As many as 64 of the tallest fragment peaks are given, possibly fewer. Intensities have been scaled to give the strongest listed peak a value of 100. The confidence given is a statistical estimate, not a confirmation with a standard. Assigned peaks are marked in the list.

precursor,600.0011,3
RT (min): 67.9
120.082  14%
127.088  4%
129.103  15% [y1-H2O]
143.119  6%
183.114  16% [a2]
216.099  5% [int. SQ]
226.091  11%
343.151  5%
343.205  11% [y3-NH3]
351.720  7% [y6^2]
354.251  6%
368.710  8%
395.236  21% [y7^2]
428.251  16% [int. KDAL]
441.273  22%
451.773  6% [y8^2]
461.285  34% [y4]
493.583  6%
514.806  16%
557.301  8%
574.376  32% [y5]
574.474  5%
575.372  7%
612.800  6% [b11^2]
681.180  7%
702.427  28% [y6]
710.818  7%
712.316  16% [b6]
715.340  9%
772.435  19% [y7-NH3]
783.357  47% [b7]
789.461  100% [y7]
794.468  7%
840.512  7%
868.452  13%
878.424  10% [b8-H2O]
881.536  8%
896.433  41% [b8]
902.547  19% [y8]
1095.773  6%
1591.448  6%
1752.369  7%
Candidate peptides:
1. (-17.03)-QVEEKDALISQLTRGK [90%]
Precursor error: +10.1 ppm
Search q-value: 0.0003
Observed mass: 1796.981 Da

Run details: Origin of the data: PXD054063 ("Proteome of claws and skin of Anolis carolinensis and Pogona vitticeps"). The study covers Anolis carolinensis and Pogona vitticeps. Tissue lysed in urea/thiourea/CHAPSO/DTT at 70 °C, homogenized, reduced, alkylated, SP3 bead cleanup, trypsin/LysC digestion, SPE; nano-LC Ultimate 3000 with Orbitrap Exploris 480 and FAIMS. enzyme=trypsin. Mass spectrometer: Orbitrap Exploris 480. Fragmentation method: HCD.